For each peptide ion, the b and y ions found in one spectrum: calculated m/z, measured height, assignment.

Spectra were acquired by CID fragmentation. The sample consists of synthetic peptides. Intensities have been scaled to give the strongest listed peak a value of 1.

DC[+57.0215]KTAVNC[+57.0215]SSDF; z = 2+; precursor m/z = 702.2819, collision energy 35
276.06  0.06 b2
281.11  0.06 y2
338.16  0.01 b6++
368.15  0.02 y3
395.18  0.01 b7++
404.16  0.06 b3
455.18  0.06 y4
475.20  0.01 b8++
505.21  0.07 b4
518.71  0.01 b9++
562.23  0.02 b10++
576.24  0.13 b5
615.21  0.19 y5
619.74  0.44 b11++
644.77  1.00 y11++
675.31  0.90 b6
729.25  0.67 y6
789.36  0.13 b7
828.32  0.14 y7
899.36  0.06 y8
949.39  0.12 b8
1000.40  0.11 y9
1036.42  0.07 b9
1123.45  0.08 b10
1128.50  0.07 y10
1238.48  0.03 b11
1288.53  0.01 y11

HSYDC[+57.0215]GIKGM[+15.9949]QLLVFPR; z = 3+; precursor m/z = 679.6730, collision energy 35
210.12  0.01 y3++
225.10  0.14 b2
252.10  0.03 b4++
272.17  0.13 y2
316.20  0.04 y5++
332.11  0.01 b5++
360.62  0.04 b6++
372.74  0.14 y6++
388.16  0.09 b3
417.17  0.03 b7++
419.24  0.41 y3
481.21  0.04 b8++
503.19  0.44 b4
510.29  0.26 y8++
518.31  0.45 y4
538.80  0.18 y9++
583.24  0.28 b10++
602.85  0.38 y10++
631.39  0.71 y5
659.39  0.83 y11++
663.22  0.60 b5
687.90  0.23 y12++
703.81  0.44 b12++
720.24  0.13 b6
744.48  0.43 y6
767.92  1.00 y13++
809.89  0.18 b14++
825.43  0.65 y14++
833.32  0.75 b7
872.54  0.37 y7
883.42  0.24 b15++
931.95  0.19 b16++
950.48  0.82 y16++
961.42  0.18 b8
1018.44  0.08 b9
1019.57  0.12 y8
1076.59  0.33 y9
1165.48  0.01 b10
1204.69  0.06 y10
1317.77  0.01 y11

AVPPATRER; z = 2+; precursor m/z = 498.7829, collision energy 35
171.11  0.01 b2
175.12  0.04 y1
268.17  0.01 b3
304.16  0.01 y2
347.21  0.01 b7++
365.20  0.03 y6++
365.22  0.03 b4
413.73  1.00 y7++
436.26  0.05 b5
460.26  0.07 y3
463.26  0.04 y8++
561.31  0.04 y4
632.35  0.07 y5
693.40  0.02 b7
729.40  0.03 y6
822.45  0.03 b8
826.45  0.01 y7

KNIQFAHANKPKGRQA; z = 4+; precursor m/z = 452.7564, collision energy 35
187.12  0.01 y5+++
216.12  0.01 y4++
218.11  0.01 y2
219.47  0.01 y6+++
243.15  0.01 b2
262.16  0.01 y7+++
280.17  0.01 y5++
280.49  0.01 b7+++
300.18  0.01 y8+++
304.17  0.01 b8+++
316.18  0.01 b5++
328.70  0.05 y6++
342.18  0.04 b9+++
356.23  0.04 b3
369.54  0.15 y10+++
374.21  0.03 y3
384.88  0.02 b10+++
392.74  0.02 y7++
393.22  0.06 y11+++
417.23  0.05 b11+++
420.23  0.05 b7++
431.24  0.26 y4
442.25  0.30 y12+++
455.75  0.01 b8++
478.94  0.10 b13+++
484.29  0.10 b4
484.93  0.19 y13+++
485.28  0.19 y9++
512.77  0.03 b9++
522.63  0.14 y14+++
530.97  0.04 b14+++
553.81  0.37 y10++
559.33  0.02 y5
560.64  1.00 y15+++
576.82  0.04 b10++
589.33  0.09 y11++
625.34  0.01 b11++
631.36  0.03 b5
656.38  0.05 y6
662.87  0.15 y12++
689.39  0.01 b12++
702.39  0.05 b6
717.90  0.02 b13++
726.89  0.14 y13++
783.44  0.01 y14++
784.48  0.01 y7
795.95  0.01 b14++
898.52  0.01 y8
910.49  0.01 b8
969.56  0.01 y9
1024.53  0.01 b9

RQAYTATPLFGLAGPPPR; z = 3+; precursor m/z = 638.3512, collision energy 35
185.12  0.01 y3++
233.64  0.02 y4++
260.14  0.01 b4++
262.15  0.01 y5++
272.17  0.01 y2
285.17  0.03 b2
346.18  0.01 b6++
354.21  0.01 y7++
356.20  0.01 b3
369.22  0.02 y3
382.72  0.01 y8++
396.70  0.01 b7++
445.23  0.01 b8++
456.26  0.01 y9++
466.28  0.70 y4
501.77  0.02 b9++
519.27  0.01 b4
523.30  0.66 y5
561.33  0.13 y11++
575.31  0.10 b10++
594.34  0.19 y6
603.82  0.07 b11++
611.85  0.03 y12++
620.32  0.12 b5
647.37  0.01 y13++
660.36  0.27 b12++
691.35  0.02 b6
695.88  0.88 b13++
697.89  0.02 y14++
707.42  0.04 y7
724.39  1.00 b14++
764.44  0.15 y8
779.42  0.01 y15++
792.40  0.06 b7
814.94  0.27 y16++
821.44  0.05 b16++
869.97  0.01 b17++
878.97  0.01 y17++
911.51  0.02 y9
1002.54  0.02 b9
1024.59  0.01 y10
1121.65  0.02 y11
1149.61  0.01 b10
1206.63  0.01 b11
1222.69  0.01 y12
1319.71  0.01 b12
1447.77  0.01 b14

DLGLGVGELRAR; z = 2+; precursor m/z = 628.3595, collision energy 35
175.12  0.01 y1
229.12  0.02 b2
246.16  0.01 y2
286.14  0.03 b3
351.21  0.01 y6++
399.22  0.01 b4
400.74  0.01 y7++
402.26  0.01 y3
429.25  0.02 y8++
456.25  0.02 b5
485.79  0.02 y9++
505.79  0.01 b10++
514.30  0.06 y10++
515.34  0.06 y4
541.30  0.01 b11++
555.31  0.01 b6
570.85  1.00 y11++
612.34  0.01 b7
644.38  0.01 y5
701.41  0.04 y6
741.38  0.01 b8
800.47  0.01 y7
854.46  0.01 b9
857.50  0.02 y8
970.58  0.01 y9
1010.56  0.03 b10
1027.60  0.01 y10
1081.60  0.02 b11